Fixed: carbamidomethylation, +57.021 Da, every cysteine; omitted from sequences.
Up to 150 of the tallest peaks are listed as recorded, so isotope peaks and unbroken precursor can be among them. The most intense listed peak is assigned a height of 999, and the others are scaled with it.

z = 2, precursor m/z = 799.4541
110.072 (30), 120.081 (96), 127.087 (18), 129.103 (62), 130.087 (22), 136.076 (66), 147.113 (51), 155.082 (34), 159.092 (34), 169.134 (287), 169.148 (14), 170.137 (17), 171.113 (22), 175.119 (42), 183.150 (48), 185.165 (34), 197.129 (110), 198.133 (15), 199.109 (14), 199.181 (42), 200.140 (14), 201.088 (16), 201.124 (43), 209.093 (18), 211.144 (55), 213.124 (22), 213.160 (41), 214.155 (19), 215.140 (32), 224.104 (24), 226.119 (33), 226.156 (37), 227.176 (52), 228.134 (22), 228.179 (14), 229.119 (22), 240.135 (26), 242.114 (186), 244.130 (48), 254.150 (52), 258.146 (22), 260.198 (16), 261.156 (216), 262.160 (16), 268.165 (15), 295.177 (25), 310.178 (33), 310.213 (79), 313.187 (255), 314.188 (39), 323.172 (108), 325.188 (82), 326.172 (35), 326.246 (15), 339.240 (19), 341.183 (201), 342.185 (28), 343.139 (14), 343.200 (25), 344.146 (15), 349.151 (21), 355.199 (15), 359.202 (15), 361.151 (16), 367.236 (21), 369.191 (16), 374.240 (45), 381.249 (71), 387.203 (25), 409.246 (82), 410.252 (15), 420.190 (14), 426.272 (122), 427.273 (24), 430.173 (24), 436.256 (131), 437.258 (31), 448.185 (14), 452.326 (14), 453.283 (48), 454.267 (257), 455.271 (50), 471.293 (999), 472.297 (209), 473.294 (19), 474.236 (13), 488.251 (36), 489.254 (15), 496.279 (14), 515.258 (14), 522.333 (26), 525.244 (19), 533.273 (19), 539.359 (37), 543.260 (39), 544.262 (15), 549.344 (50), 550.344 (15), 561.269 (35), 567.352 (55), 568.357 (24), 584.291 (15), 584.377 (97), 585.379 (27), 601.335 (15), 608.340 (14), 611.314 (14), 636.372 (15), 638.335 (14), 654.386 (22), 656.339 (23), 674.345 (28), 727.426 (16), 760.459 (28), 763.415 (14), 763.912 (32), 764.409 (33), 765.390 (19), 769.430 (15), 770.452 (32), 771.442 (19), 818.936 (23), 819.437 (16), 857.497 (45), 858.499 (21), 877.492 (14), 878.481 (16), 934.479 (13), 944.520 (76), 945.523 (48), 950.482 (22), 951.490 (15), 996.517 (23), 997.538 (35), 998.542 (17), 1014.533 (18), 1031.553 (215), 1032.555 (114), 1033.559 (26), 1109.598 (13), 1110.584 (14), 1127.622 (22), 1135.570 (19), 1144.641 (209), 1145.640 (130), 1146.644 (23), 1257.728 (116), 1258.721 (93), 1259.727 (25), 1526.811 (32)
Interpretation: SGPVLLSSSWLPLNK, very strong
Molecular formula: C74H120N18O21
Theoretical neutral mass: 1596.8875 Da
Share of listed intensity explained: 77%
Backbone bonds with an ion: 13 of 14
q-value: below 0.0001
Measured neutral mass: 1596.894 Da
Ions assigned: 127.087 = GP-CO internal; 129.103 = y1-H2O; 130.087 = y1-NH3; 147.113 = y1; 155.082 = GP internal; 159.092 = immonium W; 169.134 = PV-CO internal; 170.137 = PV-CO internal+i; 183.150 = LP-CO internal; 185.165 = VL-CO internal; 197.129 = PV internal; 198.133 = PV internal+i; 199.181 = LL-CO internal; 200.140 = LN-CO internal; 201.124 = LS internal; 211.144 = LP internal; 213.160 = VL internal; 224.104 = b3-H2O; 227.176 = LL internal; 228.134 = LN internal; 228.179 = LL internal+i; 242.114 = b3; 244.130 = y2-NH3; 254.150 = GPV internal; 261.156 = y2; 262.160 = y2+i; 310.213 = PVL internal; 313.187 = a4; 314.188 = a4+i; 323.172 = b4-H2O; 325.188 = PLN internal; 326.246 = VLL internal; 341.183 = b4; 342.185 = b4+i; 343.139 = SSW-H2O internal; 361.151 = SSW internal; 367.236 = GPVL internal; 369.191 = SWL-H2O internal; 374.240 = y3; 387.203 = SWL internal; 426.272 = a5; 427.273 = a5+i; 436.256 = b5-H2O; 437.258 = b5-H2O+i; 448.185 = SSSW internal; 453.283 = y4-H2O; 454.267 = b5; 455.271 = b5+i; 471.293 = y4; 472.297 = y4+i; 474.236 = SSWL internal; 539.359 = a6; 549.344 = b6-H2O; 550.344 = b6-H2O+i; 567.352 = b6; 568.357 = b6+i; 584.377 = y5; 585.379 = y5+i; 636.372 = b7-H2O; 654.386 = b7; 727.426 = y13^2; 770.452 = y6; 857.497 = y7; 858.499 = y7+i; 944.520 = y8; 945.523 = y8+i; 996.517 = b10-H2O; 1014.533 = b10; 1031.553 = y9; 1032.555 = y9+i; 1033.559 = y9+2i; 1109.598 = b11-H2O; 1127.622 = b11; 1144.641 = y10; 1145.640 = y10+i; 1146.644 = y10+2i; 1257.728 = y11; 1258.721 = y11+i; 1259.727 = y11+2i

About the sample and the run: Cleavage enzyme: trypsin. Fragmentation type: HCD.